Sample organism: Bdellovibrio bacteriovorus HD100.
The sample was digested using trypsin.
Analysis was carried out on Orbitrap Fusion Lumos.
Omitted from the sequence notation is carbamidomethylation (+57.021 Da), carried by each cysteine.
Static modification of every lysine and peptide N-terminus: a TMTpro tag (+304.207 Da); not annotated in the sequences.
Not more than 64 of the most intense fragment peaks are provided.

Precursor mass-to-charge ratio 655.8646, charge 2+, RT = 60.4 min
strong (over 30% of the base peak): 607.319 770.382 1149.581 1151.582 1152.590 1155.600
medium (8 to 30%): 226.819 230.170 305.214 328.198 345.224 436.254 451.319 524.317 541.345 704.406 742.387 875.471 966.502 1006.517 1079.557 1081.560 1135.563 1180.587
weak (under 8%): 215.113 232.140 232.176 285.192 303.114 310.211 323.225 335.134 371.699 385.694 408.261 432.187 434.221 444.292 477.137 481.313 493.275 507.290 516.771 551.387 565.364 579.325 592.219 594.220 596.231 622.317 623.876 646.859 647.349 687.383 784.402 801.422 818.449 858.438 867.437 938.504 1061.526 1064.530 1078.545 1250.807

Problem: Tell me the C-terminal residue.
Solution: It is arginine (R).

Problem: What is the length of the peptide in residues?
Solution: Residues: 9.

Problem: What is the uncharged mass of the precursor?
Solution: 1309.715 Da = 2 × (m/z − 1.00728).

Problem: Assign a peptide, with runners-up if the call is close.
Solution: MGNYPVLGR
Confidence: 0.99

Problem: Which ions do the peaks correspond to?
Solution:
mz,ion
215.113,y2-NH3
232.140,y2
305.214,tag ion
310.211,int PVL
328.198,y3-NH3
335.134,int GNY
345.224,y3
408.261,a1
432.187,int GNYP
436.254,b1
444.292,y4
493.275,b2
524.317,y5-NH3
541.345,y5
579.325,a3
607.319,b3
646.859,precursor-H2O^2
647.349,precursor-NH3^2
687.383,y6-NH3
704.406,y6
742.387,a4
770.382,b4
801.422,y7-NH3
818.449,y7
858.438,y8-NH3
867.437,b5
875.471,y8
938.504,a6
966.502,b6

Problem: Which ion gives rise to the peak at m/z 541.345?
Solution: m/z: 541.345 | Ion: y5 | Description: the last 5 residues (PVLGR), charge 1+